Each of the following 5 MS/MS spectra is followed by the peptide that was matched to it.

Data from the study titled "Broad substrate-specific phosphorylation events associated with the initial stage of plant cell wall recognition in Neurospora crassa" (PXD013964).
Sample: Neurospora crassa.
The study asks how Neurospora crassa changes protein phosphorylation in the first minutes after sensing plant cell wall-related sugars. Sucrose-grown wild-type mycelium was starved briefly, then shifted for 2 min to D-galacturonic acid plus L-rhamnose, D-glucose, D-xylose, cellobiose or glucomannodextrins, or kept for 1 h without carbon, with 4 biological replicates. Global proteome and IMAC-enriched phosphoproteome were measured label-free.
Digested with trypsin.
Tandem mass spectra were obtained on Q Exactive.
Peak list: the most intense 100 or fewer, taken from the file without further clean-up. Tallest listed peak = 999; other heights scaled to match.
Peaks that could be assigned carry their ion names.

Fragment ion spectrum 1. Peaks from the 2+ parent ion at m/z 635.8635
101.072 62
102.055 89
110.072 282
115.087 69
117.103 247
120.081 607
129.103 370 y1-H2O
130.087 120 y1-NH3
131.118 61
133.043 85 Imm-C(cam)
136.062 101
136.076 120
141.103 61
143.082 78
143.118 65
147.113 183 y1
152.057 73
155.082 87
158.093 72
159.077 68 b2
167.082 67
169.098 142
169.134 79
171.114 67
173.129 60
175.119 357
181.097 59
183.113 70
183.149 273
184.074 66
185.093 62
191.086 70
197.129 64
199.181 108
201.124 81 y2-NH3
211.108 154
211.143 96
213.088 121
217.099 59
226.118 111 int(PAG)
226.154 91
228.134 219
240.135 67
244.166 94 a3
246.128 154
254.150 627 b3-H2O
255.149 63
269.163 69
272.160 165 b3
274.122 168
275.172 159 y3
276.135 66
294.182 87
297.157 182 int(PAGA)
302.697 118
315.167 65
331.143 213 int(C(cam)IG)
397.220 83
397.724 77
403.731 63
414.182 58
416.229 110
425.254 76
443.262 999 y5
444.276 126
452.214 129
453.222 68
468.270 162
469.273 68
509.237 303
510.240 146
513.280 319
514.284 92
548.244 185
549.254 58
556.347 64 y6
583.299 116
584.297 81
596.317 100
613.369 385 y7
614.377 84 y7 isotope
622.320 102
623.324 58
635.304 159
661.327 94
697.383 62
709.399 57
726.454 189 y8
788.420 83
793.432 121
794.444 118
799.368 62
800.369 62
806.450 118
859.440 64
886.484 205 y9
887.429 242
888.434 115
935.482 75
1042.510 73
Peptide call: GTIIC(cam)IGLPAGAK, 99%

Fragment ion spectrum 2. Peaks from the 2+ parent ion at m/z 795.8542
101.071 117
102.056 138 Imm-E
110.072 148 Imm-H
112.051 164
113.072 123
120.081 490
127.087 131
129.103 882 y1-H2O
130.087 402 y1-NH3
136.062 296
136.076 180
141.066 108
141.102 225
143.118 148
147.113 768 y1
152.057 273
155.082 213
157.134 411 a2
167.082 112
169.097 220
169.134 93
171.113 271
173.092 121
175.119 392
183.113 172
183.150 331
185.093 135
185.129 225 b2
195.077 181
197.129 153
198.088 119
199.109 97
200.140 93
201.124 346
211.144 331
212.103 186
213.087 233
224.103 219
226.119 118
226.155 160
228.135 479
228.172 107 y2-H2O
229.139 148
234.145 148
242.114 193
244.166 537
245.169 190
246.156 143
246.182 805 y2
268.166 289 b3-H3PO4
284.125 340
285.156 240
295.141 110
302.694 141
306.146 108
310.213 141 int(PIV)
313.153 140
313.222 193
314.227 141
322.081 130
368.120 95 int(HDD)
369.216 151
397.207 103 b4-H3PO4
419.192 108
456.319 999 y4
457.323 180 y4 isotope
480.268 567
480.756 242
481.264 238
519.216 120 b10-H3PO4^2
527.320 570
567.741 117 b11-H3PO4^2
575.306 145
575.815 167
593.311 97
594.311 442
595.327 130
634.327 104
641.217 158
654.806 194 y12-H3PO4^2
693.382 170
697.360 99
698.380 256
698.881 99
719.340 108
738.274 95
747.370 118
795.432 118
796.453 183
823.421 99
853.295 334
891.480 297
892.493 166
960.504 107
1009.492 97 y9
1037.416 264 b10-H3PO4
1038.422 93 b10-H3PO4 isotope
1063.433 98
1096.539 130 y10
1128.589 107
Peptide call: ALT(ph)ESGEHDDPIVK, 98%

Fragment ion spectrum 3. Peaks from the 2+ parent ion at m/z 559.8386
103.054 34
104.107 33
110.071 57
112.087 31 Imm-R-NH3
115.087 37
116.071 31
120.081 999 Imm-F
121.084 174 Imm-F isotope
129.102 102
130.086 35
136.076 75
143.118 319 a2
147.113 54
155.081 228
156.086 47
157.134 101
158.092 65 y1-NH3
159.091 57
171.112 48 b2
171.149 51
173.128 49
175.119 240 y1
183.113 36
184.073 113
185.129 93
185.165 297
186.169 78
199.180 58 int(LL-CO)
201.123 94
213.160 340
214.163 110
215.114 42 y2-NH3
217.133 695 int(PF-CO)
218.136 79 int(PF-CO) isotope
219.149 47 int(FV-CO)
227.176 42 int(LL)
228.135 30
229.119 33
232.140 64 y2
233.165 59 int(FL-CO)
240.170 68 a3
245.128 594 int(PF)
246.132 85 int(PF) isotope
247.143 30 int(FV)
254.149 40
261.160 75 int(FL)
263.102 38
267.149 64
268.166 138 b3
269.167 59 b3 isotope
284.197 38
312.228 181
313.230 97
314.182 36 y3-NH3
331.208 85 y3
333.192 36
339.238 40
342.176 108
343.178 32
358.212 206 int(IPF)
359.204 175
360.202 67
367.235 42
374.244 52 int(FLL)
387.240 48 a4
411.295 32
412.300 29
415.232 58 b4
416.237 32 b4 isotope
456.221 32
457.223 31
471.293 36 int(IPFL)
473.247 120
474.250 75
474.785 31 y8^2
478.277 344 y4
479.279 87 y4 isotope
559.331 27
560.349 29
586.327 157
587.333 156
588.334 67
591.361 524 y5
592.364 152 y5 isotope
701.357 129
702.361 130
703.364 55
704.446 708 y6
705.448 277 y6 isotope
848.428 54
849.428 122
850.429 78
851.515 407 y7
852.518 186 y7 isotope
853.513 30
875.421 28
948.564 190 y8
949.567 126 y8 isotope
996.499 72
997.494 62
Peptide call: GIPFLLFVGR, 99%

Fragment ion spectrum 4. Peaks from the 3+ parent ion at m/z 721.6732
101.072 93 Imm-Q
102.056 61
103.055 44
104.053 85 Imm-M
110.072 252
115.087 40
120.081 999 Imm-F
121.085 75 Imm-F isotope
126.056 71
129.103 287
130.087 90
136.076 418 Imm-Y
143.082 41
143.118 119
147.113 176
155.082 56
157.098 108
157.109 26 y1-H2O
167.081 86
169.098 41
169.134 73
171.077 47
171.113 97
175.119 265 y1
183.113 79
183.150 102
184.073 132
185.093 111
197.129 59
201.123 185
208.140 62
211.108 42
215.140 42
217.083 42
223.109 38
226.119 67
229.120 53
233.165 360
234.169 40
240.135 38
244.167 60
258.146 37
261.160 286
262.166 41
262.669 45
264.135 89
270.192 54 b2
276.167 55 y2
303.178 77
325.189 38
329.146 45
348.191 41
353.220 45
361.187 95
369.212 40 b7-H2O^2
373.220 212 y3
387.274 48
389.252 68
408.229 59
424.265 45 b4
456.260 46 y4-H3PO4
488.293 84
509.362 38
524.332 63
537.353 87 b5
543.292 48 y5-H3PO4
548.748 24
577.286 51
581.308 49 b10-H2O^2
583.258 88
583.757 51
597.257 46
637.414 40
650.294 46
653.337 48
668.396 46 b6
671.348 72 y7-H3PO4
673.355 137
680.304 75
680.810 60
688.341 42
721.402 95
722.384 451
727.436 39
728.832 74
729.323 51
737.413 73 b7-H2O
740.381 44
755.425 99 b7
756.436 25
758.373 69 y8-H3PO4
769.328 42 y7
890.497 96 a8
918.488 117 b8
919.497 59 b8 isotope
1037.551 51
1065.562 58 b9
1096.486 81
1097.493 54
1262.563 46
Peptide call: RLPGIMSYFNQSGAST(ph)PTR, 85%; or RLPGIMSYFNQSGAS(ph)TPTR, 10%
Same sequence; the site is what is uncertain.

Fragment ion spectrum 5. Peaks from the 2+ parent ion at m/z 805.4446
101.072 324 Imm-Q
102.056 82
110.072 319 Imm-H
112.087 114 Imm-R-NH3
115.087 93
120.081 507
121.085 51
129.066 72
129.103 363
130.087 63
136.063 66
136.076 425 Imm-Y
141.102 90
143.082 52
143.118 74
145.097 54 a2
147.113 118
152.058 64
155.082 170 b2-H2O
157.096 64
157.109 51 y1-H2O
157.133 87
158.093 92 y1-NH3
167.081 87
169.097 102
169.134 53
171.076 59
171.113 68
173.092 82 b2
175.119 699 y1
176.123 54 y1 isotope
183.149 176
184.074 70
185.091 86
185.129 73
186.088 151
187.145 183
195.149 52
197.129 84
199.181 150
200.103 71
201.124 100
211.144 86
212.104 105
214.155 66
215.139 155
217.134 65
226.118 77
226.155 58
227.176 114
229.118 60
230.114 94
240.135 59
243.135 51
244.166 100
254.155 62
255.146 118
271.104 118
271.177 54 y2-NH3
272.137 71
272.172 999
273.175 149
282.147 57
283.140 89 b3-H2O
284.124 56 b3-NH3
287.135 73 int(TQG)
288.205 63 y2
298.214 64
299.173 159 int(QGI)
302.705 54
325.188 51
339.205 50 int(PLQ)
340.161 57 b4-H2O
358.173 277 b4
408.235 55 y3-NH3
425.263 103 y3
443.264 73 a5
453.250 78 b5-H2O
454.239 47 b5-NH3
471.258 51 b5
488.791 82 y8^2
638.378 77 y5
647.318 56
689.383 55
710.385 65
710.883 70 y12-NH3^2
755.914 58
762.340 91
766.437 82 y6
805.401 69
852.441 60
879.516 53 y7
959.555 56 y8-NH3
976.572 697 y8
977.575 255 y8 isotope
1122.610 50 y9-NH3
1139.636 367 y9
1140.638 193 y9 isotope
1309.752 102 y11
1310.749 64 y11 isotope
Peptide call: ATQGIYPLQNVHIR, 99%